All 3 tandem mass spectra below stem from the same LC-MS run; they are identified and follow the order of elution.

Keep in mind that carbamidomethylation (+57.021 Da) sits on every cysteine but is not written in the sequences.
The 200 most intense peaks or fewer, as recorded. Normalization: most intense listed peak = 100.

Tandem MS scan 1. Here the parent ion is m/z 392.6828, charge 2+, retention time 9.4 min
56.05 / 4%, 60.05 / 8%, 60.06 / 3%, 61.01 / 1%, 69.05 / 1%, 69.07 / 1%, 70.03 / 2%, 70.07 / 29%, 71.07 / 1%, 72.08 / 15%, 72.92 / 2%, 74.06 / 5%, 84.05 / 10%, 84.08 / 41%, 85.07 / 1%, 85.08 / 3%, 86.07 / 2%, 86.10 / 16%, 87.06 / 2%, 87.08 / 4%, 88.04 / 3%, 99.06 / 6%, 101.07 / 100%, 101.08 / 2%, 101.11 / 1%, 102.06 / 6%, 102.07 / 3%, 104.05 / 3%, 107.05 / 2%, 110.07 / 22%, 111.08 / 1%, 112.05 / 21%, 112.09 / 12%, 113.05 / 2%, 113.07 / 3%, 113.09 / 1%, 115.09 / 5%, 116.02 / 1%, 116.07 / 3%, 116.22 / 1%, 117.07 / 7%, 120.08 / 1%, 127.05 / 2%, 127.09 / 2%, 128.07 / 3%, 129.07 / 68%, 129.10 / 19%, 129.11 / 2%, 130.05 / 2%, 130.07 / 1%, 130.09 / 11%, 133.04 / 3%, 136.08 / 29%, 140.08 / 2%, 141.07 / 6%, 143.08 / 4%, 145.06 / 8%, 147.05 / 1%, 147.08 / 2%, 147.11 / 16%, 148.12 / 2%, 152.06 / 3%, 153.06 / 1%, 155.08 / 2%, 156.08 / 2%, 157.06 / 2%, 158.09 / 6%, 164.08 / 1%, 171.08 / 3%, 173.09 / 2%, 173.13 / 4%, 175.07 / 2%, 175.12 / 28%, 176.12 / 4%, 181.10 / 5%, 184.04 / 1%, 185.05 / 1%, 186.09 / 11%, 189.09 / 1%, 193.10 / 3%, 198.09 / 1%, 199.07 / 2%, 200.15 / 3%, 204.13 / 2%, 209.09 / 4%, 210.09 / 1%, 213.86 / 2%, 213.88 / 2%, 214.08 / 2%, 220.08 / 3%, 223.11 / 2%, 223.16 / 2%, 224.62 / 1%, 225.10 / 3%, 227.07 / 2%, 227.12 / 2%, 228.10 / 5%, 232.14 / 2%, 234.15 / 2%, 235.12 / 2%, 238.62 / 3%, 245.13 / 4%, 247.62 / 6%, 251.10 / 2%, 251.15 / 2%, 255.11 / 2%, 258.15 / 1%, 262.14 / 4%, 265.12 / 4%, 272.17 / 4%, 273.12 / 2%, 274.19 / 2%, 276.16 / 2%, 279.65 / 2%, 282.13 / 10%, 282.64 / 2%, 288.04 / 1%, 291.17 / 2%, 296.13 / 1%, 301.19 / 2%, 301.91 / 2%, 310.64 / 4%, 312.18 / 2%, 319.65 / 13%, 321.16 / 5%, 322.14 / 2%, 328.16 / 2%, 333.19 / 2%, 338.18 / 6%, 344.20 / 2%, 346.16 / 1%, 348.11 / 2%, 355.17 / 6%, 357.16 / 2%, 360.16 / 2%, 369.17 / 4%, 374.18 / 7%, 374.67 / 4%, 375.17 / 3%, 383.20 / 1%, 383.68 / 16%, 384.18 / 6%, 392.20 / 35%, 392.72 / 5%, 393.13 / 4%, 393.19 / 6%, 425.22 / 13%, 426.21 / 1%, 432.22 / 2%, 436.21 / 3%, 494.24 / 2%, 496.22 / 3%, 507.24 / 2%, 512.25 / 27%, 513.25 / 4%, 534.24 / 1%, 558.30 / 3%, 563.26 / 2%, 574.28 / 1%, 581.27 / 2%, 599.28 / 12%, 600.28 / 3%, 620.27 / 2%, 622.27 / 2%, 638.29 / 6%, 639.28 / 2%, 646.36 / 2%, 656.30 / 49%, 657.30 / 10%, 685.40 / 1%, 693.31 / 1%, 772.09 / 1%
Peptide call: GAGSSSYR 99%
Elemental formula: C31H49N11O13; From protein: Forkhead box protein K1 (FOXK1, P85037)
Assignments:
101.07	a2
129.07	b2
656.30	y6
136.08	imm Y
175.12	y1
512.25	y4
383.68	parent-H2O++
425.22	y3
319.65	y6-H2O++
112.09	imm R-NH3
599.28	y5
186.09	b3
657.30	y6 M+1
60.05	imm S
145.06	int GS
117.07	int GS-CO
338.18	y2
158.09	a3
247.62	y4-H2O++
384.18	parent-H2O++ M+1
638.29	y6-H2O
355.17	y7-H2O++
321.16	y2-NH3
176.12	y1 M+1
513.25	y4 M+1
245.13	a4
600.28	y5 M+1
223.11	int SY-CO
175.07	int SS
129.11	imm R
157.06	int SS-H2O
147.08	int SS-CO
251.10	int SY
581.27	y5-H2O
494.24	y4-H2O
127.05	int GS-H2O
273.12	b4
255.11	b4-H2O
113.09	imm R-NH3 M+1

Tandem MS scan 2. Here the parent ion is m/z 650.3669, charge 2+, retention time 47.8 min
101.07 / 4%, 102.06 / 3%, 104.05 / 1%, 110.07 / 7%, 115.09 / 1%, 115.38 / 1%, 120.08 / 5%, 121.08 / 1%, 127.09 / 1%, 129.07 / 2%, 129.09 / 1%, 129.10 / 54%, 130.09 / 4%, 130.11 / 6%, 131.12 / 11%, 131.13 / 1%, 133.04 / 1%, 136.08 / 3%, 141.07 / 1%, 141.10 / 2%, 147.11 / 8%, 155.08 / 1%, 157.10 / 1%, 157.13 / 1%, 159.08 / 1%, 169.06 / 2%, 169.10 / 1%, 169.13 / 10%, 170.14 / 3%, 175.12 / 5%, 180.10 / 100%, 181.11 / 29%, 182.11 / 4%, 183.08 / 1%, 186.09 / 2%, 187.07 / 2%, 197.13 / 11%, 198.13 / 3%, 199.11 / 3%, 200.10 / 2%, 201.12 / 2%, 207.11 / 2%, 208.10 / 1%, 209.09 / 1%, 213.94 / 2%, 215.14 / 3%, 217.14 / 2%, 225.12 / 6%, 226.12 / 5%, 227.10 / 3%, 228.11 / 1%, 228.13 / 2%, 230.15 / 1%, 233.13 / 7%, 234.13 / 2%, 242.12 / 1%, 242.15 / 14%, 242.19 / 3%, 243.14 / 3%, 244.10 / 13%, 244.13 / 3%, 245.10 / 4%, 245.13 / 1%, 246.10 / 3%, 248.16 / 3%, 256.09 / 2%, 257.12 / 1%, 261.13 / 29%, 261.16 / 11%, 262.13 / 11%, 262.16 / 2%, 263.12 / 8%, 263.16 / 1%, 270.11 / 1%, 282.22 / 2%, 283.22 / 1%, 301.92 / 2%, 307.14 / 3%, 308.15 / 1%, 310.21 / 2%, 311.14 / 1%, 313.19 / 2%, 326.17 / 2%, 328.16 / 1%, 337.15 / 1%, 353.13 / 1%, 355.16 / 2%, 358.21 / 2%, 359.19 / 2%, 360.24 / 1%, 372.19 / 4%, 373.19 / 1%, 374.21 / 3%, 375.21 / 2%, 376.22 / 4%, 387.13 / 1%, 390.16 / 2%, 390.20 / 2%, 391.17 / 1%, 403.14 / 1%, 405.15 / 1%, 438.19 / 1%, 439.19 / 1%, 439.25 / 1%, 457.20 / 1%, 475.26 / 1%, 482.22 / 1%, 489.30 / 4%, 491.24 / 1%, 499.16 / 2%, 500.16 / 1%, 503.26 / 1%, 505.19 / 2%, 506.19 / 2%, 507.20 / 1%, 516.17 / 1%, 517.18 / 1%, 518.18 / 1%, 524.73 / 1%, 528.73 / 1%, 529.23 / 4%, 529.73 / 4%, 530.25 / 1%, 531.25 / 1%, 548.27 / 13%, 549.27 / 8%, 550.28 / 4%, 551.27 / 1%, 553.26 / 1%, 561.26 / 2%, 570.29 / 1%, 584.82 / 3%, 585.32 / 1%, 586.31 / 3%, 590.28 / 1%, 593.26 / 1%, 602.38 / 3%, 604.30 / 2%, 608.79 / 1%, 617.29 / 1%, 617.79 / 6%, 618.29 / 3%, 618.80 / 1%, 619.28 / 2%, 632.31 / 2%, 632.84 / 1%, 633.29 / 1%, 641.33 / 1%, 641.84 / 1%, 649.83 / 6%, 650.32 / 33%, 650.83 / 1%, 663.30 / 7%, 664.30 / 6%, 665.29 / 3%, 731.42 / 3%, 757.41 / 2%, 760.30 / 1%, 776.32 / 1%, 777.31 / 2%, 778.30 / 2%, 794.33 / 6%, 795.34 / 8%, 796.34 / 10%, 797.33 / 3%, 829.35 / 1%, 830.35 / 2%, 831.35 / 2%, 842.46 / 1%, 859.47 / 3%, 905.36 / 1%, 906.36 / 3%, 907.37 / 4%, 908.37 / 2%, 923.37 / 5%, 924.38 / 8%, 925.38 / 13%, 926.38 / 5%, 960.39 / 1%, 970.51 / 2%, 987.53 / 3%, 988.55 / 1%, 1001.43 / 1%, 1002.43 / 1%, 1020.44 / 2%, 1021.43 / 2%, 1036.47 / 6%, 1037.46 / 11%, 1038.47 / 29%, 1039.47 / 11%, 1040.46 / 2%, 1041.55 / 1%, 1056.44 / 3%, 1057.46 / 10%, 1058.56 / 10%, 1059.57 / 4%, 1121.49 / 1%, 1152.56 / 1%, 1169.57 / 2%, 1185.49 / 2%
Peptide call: LQAQQELLQTK 90%
Elemental formula: C56H98N16O19; From protein: Tyrosine-protein kinase Fes/Fps (FES, P07332)
Assignments:
129.10	y1-H2O
242.15	b2
1058.56	y9
147.11	y1
130.11	y1-H2O M+1
225.12	b2-NH3
376.22	y3
130.09	y1-NH3
489.30	y4
1059.57	y9 M+1
101.07	imm Q
731.42	y6
859.47	y7
584.82	y10-H2O++
248.16	y2
102.06	imm E
987.53	y8
602.38	y5
313.19	b3
970.51	y8-NH3
358.21	y3-H2O
359.19	y3-NH3
1041.55	y9-NH3
230.15	y2-H2O
641.84	parent-NH3++
842.46	y7-NH3
585.32	y10-H2O++ M+1
Another precursor seems to contribute: LM(ox)IEMDGTENK (2+), giving b2 261.13, y2 261.16, b3 374.21, y4 491.24, y5 548.27, y6 663.30, y7 794.33, y8 923.37

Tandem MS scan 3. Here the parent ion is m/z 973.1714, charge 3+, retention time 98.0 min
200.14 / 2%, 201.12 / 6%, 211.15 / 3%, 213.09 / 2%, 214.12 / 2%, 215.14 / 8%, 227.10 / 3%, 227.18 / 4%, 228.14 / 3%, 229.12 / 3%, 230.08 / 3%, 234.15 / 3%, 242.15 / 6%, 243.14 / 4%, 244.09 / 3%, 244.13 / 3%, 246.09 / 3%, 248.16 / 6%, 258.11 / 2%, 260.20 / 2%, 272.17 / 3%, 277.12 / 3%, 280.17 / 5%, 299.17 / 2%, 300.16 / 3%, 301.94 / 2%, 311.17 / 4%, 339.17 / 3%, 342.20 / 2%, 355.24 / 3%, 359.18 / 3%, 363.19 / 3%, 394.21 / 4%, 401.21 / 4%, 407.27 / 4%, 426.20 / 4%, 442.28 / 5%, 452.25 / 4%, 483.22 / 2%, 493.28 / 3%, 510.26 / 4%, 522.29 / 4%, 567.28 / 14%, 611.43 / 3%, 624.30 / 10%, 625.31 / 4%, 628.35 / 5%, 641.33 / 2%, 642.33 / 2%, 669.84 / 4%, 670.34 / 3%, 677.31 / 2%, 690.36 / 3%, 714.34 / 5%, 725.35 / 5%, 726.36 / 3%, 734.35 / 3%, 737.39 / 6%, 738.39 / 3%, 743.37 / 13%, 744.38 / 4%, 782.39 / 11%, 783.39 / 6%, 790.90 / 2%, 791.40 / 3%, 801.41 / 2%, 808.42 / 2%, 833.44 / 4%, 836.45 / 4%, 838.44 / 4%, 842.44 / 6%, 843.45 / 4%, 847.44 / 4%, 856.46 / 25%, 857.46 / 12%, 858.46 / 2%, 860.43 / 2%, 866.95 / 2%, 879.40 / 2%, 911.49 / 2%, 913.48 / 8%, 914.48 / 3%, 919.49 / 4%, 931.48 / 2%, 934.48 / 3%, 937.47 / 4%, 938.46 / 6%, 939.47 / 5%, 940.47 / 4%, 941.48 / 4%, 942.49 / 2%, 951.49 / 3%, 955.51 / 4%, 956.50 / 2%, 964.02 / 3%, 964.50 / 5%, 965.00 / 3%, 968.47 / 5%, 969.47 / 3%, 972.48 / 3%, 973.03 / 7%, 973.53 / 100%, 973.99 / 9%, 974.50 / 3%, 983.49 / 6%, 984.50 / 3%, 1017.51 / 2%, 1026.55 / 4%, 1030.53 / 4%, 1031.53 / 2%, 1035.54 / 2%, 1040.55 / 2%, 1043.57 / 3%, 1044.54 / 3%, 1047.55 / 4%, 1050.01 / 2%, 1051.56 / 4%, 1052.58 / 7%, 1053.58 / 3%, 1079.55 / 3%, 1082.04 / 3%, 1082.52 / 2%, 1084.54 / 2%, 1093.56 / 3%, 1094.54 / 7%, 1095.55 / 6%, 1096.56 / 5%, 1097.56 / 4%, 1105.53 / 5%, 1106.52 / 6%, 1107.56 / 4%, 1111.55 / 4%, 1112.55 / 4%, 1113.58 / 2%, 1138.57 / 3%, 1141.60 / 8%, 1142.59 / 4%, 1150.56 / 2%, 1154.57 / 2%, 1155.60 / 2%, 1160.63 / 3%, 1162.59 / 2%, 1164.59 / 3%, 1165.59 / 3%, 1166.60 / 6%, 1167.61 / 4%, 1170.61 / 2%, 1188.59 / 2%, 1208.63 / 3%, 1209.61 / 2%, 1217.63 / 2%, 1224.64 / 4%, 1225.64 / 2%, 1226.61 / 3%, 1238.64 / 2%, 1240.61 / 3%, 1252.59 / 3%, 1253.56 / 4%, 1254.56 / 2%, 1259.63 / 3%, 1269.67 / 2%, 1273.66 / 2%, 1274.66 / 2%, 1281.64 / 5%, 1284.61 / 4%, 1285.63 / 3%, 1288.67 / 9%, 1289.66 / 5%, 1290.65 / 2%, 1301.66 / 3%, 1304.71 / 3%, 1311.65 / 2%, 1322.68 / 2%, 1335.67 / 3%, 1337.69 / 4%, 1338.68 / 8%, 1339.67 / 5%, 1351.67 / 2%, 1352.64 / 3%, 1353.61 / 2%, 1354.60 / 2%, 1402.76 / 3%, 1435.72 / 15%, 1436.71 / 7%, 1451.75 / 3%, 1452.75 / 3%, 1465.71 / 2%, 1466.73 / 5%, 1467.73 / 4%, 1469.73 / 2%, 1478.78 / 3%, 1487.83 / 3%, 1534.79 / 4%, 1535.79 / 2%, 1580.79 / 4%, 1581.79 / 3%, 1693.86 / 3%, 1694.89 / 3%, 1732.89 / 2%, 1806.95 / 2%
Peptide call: TLNREEIPVNDGIELLQM(ox)VLNFDTK 99%
Elemental formula: C127H209N33O43S; From protein: Exportin-5 (XPO5, Q9HAV4)
Assignments:
856.46	b7
743.37	b6
857.46	b7 M+1
782.39	b14-NH3++
624.30	y5
1338.68	b12
215.14	b2
1094.54	y9-NH3
1052.58	b9
737.39	y6
248.16	y2
1166.60	b10
983.49	y8
1339.67	b12 M+1
1466.73	y12
1281.64	b11
725.35	b6-H2O
1111.55	y9
625.31	y5 M+1
744.38	b6 M+1
1047.55	y9-CH4SO
1224.64	y10
847.44	b15++
1580.79	b14
510.26	y4
1467.73	y12 M+1
1112.55	y9 M+1
838.44	b7-H2O
1167.61	b10 M+1
1337.69	y11
919.49	y8-CH4SO
836.45	y7
311.17	b3-H2O
426.20	int PVND
669.84	b12++
363.19	y3
1451.75	b13
726.36	b6-H2O M+1
670.34	b12++ M+1
791.40	b14++ M+1
1402.76	y12-CH4SO
1452.75	b13 M+1
1693.86	b15
984.50	y8 M+1
1160.63	y10-CH4SO
1335.67	b23++
1079.55	y19-NH3++
1581.79	b14 M+1
1053.58	b9 M+1
1082.04	b19-H2O++
300.16	int GIE
641.33	b11++
790.90	b14++
858.46	b7 M+2
483.22	int PVNDG
1806.95	b16
1269.67	b22-NH3++
1225.64	y10 M+1
1035.54	b9-NH3
Another precursor seems to contribute: VNPTVFFDIAVDGEPLGR (2+), giving b2 214.12, y4 442.28, y8 842.44, y13 1435.72, y14 1534.79, y16 1732.89

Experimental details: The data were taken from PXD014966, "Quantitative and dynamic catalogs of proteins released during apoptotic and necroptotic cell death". Derived from Homo sapiens. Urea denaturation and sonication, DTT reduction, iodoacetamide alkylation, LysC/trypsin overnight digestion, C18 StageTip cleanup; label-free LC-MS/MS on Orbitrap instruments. Sample details: time: 7 h; method: label-free. Enzyme: trypsin. How were the ions fragmented? By HCD.